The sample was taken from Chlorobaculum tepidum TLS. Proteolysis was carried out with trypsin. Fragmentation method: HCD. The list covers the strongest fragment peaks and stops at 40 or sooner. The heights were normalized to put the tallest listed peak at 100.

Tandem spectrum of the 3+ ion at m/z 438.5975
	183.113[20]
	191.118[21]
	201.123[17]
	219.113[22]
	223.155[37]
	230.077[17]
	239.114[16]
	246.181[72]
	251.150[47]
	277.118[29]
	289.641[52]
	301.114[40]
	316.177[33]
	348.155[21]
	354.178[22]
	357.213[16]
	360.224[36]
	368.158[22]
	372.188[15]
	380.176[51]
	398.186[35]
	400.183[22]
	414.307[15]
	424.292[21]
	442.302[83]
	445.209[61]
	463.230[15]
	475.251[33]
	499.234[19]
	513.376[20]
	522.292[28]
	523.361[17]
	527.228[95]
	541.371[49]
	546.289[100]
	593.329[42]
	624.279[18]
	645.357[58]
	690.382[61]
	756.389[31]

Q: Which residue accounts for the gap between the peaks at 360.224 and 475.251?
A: A difference of 115.027 is observed; it matches aspartate (D), residue mass 115.027.

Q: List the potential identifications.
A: KTVLVQVADNVK
P(correct): 99%
Also possible: nothing close

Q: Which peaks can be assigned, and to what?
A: 246.181 (y2) | 360.224 (y3) | 475.251 (y4) | 546.289 (y5) | 645.357 (y6) | 442.302 (b4) | 541.371 (b5) | 756.389 (y7-NH3) | 424.292 (b4-H2O) | 523.361 (b5-H2O) | 414.307 (a4) | 513.376 (a5) | 301.114 (int(ADN)) | 400.183 (int(VADN))

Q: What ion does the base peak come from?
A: At m/z 546.289 the ion is y5, which denotes the last 5 residues (ADNVK), charge 1+.